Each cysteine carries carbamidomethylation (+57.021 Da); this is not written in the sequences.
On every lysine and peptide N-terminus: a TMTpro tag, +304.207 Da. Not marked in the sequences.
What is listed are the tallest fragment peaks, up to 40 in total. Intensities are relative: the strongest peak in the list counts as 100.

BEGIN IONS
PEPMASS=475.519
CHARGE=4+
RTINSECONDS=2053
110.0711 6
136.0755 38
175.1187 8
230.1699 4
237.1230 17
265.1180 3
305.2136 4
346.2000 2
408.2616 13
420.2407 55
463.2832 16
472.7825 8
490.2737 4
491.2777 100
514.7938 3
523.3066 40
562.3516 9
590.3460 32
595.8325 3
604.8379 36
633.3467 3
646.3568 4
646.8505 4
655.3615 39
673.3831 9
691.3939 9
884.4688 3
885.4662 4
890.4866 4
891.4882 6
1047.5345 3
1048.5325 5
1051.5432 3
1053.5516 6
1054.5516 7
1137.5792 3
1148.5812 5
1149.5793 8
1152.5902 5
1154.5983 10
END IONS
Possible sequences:
  DAVTYTEHAKR, 99%
PTMs: only the fixed ones
Intensity explained: 84%
Backbone bonds with an ion: 8 of 10
Observed mass: 1898.047 Da
Order not fixed by the main ion series: H8-K10
Peaks accounted for: 110.0711 Imm-H, 136.0755 Imm-Y, 175.1187 y1, 237.1230 int TY-CO, 265.1180 int TY, 305.2136 intact tag, 408.2616 y4^2, 420.2407 b1, 463.2832 a2, 472.7825 y5^2, 491.2777 b2, 514.7938 y6-NH3^2, 523.3066 y6^2, 562.3516 a3, 590.3460 b3, 595.8325 y7-H2O^2, 604.8379 y7^2, 646.3568 y8-H2O^2, 646.8505 y8-NH3^2, 655.3615 y8^2, 673.3831 b4-H2O, 691.3939 b4

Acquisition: The sample originates from Homo sapiens. Protease for the digest: trypsin. Tandem mass spectra were obtained on Orbitrap Exploris 480 by means of HCD fragmentation.